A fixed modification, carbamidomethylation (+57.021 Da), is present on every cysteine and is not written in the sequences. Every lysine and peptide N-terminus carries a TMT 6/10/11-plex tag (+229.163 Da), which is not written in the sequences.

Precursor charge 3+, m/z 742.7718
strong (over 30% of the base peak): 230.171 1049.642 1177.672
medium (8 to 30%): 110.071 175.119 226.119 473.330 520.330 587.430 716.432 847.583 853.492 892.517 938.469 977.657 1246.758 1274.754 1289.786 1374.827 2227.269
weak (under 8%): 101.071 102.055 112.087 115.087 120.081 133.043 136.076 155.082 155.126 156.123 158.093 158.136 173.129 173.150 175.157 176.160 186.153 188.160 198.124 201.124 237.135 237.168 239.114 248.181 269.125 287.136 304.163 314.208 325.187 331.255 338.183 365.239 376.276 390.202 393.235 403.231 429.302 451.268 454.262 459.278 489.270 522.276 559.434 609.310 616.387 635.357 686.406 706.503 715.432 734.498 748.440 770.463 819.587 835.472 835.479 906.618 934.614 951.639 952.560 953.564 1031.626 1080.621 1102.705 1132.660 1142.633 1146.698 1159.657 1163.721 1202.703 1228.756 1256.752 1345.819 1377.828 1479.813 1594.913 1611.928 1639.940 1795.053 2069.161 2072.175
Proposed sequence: KFLSDPQVHTVLVER
Assignment confidence: confident, 99%
Modified residues: only the fixed ones | Formula: C96[13C]8H170N24[15N]2O27 | Calculated mass: 2225.2938 Da | Precursor mass error: -0.1 ppm | Intensity explained: 65% | Bonds covered: 13 of 14 | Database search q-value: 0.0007 | Precursor neutral mass: 2225.294 Da | Stretches of unproven order: V11-L12
Labelled peaks:
ion	m/z
imm Q	101.071
imm E	102.055
imm H	110.071
imm R-NH3	112.087
imm F	120.081
y1-NH3	158.093
int(LS-CO)	173.129
y1	175.119
int(PQ-CO)	198.124
int(LS)	201.124
int(PQ)	226.119
intact tag	230.171
int(VH)	237.135
int(HT)	239.114
y2-NH3	287.136
y2	304.163
int(TVL)	314.208
int(PQV)	325.187
int(VHT)	338.183
y3	403.231
int(HTVL)	451.268
a1	559.434
b1	587.430
a2	706.503
y6	716.432
b2	734.498
a3	819.587
y7-H2O	835.479
b3	847.583
y7	853.492
a4	906.618
b4	934.614
y8	952.560
b13-NH3 2+	953.564
b5-H2O	1031.626
b5	1049.642
y9	1080.621
b6	1146.698
y10-H2O	1159.657
y10	1177.672
a7	1246.758
b7-H2O	1256.752
b7	1274.754
b10-NH3	1594.913
b10	1611.928

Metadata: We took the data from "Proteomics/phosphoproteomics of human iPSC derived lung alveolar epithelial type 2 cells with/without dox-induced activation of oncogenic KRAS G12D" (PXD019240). This one is from Homo sapiens. The proteins underwent trypsin digestion. Note that the instrument was Q Exactive HF-X. Processing: isotope clusters collapsed and converted to charge 1; other peaks left as measured.